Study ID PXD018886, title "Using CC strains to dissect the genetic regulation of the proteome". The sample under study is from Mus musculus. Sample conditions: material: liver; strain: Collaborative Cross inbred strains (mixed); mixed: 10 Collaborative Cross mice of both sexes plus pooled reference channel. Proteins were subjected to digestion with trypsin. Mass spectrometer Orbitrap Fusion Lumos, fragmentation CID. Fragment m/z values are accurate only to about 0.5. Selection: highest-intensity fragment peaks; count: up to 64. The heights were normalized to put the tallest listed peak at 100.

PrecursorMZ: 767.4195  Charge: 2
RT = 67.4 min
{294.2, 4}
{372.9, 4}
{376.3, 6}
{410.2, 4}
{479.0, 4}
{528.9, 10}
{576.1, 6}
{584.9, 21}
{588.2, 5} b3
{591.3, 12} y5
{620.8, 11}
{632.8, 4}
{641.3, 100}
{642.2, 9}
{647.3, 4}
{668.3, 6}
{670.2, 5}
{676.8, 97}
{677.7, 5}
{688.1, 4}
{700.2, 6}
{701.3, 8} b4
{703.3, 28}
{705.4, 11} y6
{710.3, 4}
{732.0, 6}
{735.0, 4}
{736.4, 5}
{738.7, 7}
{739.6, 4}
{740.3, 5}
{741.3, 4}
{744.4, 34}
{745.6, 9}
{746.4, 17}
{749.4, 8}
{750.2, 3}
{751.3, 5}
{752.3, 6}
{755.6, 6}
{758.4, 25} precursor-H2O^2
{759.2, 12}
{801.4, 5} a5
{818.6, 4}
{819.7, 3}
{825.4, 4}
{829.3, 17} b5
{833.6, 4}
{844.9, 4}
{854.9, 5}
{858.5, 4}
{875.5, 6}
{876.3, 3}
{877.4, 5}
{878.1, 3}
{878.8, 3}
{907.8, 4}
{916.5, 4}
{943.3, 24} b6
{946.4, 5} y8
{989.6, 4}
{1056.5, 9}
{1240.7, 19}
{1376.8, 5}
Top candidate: [TMT6plex]-NMLLQNPQLAY, probability 0.75
Precursor neutral mass: 1532.824 Da